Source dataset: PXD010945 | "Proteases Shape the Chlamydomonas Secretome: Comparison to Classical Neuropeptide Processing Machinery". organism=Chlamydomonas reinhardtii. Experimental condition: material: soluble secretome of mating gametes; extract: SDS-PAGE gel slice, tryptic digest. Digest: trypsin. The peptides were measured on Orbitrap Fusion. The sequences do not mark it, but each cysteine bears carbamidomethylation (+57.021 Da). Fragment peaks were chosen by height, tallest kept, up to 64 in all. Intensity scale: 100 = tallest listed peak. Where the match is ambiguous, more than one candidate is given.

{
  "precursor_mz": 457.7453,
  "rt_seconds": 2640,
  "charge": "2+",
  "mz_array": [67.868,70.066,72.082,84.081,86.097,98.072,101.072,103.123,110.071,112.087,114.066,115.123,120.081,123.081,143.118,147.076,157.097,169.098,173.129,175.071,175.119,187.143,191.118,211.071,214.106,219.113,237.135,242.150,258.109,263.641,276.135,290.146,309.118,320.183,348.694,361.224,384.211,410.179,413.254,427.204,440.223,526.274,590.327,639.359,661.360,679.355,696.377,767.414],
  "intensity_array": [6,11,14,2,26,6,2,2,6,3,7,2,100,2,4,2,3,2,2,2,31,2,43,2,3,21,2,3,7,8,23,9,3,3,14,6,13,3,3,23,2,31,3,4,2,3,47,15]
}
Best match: FAGLVHDR
Confidence in the match: secure, 99%
Elemental formula: C41H63N13O11; Monoisotopic mass: 913.4770 Da; Precursor mass error: -1.0 ppm; Matched intensity: 83%; Species: Chlamydomonas reinhardtii; Residues the ladder does not order: none
Interpreted peaks: immonium V (72.082), immonium L/I (86.097), immonium H (110.071), immonium R-NH3 (112.087), immonium F (120.081), y1 (175.119), a2 (191.118), b2 (219.113), internal VH (237.135), internal AGL (242.150), y4++ (263.641), b3 (276.135), y2 (290.146), y5++ (320.183), y6++ (348.694), y7++ (384.211), y3-NH3 (410.179), y3 (427.204), y4 (526.274), y5 (639.359), y6-NH3 (679.355), y6 (696.377), y7 (767.414)